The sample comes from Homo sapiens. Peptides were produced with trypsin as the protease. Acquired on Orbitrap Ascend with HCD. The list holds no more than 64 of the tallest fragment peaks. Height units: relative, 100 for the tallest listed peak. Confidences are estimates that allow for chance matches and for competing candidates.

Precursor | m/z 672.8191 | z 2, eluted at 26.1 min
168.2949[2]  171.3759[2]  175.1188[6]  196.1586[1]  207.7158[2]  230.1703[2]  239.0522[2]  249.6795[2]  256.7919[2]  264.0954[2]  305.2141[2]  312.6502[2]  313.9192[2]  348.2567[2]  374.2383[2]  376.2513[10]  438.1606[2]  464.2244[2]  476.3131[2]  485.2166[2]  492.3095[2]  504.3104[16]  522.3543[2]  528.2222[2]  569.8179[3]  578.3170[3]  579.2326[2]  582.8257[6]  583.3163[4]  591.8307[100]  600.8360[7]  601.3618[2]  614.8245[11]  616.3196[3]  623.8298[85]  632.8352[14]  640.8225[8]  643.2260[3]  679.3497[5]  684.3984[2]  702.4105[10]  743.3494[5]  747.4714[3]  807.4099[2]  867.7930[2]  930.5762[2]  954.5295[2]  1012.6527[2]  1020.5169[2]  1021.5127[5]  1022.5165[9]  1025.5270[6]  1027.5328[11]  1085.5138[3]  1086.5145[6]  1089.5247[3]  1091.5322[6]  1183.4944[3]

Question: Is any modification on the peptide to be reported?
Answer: Yes, the following: a TMTpro tag on the N-terminus, oxidation on M7 and phosphorylation on S8.

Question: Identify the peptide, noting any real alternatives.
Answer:
* [TMTpro]-AQPTPGM[Oxidation]S[Phospho]R (high, 98%)

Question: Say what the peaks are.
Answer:
175.1188: y1
643.2260: y5
376.2513: b1
504.3104: b2
601.3618: b3
702.4105: b4
579.2326: y5-CH4SO
743.3494: y7-H3PO4
684.3984: b4-H2O
348.2567: a1
476.3131: a2
623.8298: prec-H3PO4^2
640.8225: prec-CH4SO^2
305.2141: intact tag

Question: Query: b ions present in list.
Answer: b1, b2, b3 and b4.

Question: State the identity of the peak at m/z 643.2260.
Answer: The ion y5 gives the peak at m/z 643.2260; it corresponds to the last 5 residues (PGMSR), charge 1+.

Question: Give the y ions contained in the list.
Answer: y1 and y5.

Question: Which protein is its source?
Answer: Protein AHNAK2 (AHNAK2, Q8IVF2), residues 440 to 448.